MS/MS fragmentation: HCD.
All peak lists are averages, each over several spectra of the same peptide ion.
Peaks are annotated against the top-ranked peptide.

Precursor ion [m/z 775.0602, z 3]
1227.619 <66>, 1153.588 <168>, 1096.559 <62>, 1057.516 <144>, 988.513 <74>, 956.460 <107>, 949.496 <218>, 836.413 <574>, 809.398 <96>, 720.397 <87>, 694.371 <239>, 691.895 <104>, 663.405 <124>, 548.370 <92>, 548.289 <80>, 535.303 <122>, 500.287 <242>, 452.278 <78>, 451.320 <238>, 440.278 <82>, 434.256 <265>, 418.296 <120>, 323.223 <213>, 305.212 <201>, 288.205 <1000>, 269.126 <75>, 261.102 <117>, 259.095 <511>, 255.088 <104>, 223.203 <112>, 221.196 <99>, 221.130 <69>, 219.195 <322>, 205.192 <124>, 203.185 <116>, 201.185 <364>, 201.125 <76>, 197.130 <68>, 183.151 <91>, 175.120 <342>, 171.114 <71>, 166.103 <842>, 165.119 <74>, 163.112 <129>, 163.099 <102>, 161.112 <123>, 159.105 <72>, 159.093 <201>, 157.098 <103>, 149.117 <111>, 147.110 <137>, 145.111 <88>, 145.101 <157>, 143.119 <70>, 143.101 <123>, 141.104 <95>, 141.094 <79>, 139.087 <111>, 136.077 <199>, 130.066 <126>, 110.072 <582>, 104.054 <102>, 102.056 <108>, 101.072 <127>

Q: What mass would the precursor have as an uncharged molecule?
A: 2322.159 Da, i.e. (m/z − 1.00728) × 3.

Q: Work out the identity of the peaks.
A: 102.056 immonium E, 110.072 immonium H, 159.093 immonium W, 175.120 y(1), 288.205 y(2), 305.212 intact tag, 434.256 b(1), 500.287 y(4), 535.303 b(2), 694.371 y(6), 809.398 y(7), 836.413 b(4), 949.496 b(5), 956.460 y(8), 1057.516 y(9), 1096.559 b(6), 1153.588 b(7), 1227.619 y(11)

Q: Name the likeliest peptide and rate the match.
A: [iTRAQ8plex]-ETWDLFGITFDGHPN[Deamidated]LR - 99%

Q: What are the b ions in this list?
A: b1, b2, b4, b5, b6 and b7.

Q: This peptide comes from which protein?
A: NADH-quinone oxidoreductase subunit C/D (nuoC, P33599), residues 136 to 152.

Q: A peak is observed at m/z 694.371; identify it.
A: Peak at m/z 694.371, assigned y(6): the last 6 residues (GHPNLR), charge 1+.